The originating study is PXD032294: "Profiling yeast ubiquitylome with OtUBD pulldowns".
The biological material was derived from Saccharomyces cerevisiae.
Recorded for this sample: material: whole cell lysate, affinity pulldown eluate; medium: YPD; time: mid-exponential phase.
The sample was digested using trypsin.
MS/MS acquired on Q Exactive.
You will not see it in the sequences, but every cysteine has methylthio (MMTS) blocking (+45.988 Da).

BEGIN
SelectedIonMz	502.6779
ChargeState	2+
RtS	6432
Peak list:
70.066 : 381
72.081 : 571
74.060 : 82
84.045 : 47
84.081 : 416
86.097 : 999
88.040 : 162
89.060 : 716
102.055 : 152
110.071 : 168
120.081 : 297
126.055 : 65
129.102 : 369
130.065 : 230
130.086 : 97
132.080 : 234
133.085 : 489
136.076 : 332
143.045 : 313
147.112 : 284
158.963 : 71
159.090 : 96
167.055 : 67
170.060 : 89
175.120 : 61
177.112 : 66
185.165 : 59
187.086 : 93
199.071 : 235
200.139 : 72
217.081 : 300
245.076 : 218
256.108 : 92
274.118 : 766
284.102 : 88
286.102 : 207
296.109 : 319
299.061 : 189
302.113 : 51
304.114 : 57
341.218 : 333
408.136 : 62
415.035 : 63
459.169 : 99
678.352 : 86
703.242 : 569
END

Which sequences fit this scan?
DWDEYCK
Probability: 0.90

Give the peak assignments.
Imm-E-H2O 84.045, Imm-K-NH3 84.081, a1 88.040, Imm-E 102.055, y1-H2O 129.102, y1-NH3 130.086, Imm-Y 136.076, y1 147.112, Imm-W 159.090, a2 274.118, b2-H2O 284.102, y4-NH3 2+ 286.102, y2 296.109, b2 302.113, internal-DEY 408.136, y3 459.169, y5 703.242

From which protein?
Delta(24(24(1)))-sterol reductase ERG4 (ERG4, P25340), residues 456 to 462.

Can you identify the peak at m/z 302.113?
m/z 302.113 represents b2, namely the first 2 residues (DW), charge 1+.

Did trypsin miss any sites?
Zero missed sites.

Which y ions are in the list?
y1, y2, y3 and y5.